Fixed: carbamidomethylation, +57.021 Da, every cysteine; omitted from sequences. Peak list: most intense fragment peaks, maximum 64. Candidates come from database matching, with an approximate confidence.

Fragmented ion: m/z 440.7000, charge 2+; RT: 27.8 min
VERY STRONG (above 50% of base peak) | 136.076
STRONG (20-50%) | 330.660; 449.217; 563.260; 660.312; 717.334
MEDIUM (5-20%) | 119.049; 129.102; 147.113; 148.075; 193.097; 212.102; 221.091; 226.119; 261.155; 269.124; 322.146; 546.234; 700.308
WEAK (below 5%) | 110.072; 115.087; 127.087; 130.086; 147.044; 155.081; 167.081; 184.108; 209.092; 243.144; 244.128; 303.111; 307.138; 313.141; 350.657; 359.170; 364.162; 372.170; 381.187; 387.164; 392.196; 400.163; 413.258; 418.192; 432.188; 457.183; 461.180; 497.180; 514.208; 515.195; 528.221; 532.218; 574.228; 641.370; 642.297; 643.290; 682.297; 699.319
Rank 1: YGPNGMNK, 90%
Modified residues: none | Cleavages seen: 7 of 7 | Source protein: T-complex protein 1 subunit theta (CCT8, P50990) | Organism: Homo sapiens | Neutral mass: 879.385 Da | Stretches of unproven order: none
Peak annotations: 127.09: int(GP-CO); 129.10: y1-H2O; 130.09: y1-NH3; 136.08: Y immonium; 147.11: y1; 155.08: int(GP); 184.11: int(PN-CO); 193.10: a2; 212.10: int(PN); 221.09: b2; 243.14: y2-H2O; 244.13: y2-NH3; 261.16: y2; 269.12: int(GPN); 303.11: int(NGM); 322.15: y6-NH3^2; 330.66: y6^2; 350.66: y7-NH3^2; 359.17: y7^2; 392.20: y3; 400.16: int(PNGM); 432.19: b4; 449.22: y4; 514.21: int(PNGMN); 546.23: y5-NH3; 563.26: y5; 643.29: y6-NH3; 660.31: y6; 700.31: y7-NH3; 717.33: y7

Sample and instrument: The sample comes from Homo sapiens. Fragmentation = HCD.